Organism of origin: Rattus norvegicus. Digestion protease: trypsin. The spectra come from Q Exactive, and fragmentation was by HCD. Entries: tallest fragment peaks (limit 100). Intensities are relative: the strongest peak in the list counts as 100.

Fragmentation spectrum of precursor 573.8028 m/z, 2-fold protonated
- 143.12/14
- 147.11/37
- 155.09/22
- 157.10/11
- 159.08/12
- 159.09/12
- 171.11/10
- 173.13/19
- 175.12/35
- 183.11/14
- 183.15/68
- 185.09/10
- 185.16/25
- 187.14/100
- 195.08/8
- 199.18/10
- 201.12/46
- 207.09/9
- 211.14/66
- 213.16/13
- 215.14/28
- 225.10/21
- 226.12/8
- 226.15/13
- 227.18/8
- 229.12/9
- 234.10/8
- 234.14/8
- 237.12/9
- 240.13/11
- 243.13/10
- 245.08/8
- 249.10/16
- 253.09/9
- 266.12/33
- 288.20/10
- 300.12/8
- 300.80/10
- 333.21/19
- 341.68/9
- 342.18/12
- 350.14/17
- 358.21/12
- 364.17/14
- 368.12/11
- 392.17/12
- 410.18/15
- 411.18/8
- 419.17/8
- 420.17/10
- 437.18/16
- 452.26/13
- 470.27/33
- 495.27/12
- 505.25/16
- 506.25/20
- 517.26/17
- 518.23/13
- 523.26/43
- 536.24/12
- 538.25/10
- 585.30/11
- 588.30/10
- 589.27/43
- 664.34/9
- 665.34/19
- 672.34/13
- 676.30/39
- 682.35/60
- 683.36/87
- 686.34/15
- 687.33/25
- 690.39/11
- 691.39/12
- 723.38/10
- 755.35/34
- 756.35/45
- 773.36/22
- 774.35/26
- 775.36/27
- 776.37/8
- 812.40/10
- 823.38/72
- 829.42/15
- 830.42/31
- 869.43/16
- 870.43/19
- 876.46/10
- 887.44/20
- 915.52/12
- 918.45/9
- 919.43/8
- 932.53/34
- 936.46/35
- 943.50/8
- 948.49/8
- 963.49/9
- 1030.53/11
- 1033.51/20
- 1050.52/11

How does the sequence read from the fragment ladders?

At charge 2+, a precursor m/z of 573.8028 gives a neutral mass of 1145.591 Da.

The y series is read from the C-terminus and starts from water plus a proton (19.018):
y1 147.11: +128.09 = K
y3 364.17: +217.06 = possibly C(+57.02) + G
y5 589.27: +225.10 = possibly P + Q
y6 676.30: +87.03 = S
y7 823.38: +147.08 = F
y8 936.46: +113.08 = L/I
y9 1033.51: +97.05 = P
How far from the last y ion to MH+? 113.09 = L/I

So far the sequence reads LPLFS(225.10 Da)(217.06 Da)K, with masses in place of the unread parts. Any L could be I.

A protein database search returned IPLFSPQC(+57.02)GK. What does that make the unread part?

The gap of 225.10 is PQ, calculated 225.111.
The gap of 217.06 is C(+57.02)G, calculated 217.052.
The peptide's calculated mass is 1145.590 Da.

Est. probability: 99%
Fragment matches:
823.38	y7+
183.15	a2+
211.14	b2+
589.27	y5+
676.30	y6+
147.11	y1+
936.46	y8+
1033.51	y9+
517.26	y9++
364.17	y3+
358.21	PLF internal
918.45	y8-H2O+
919.43	y8-NH3+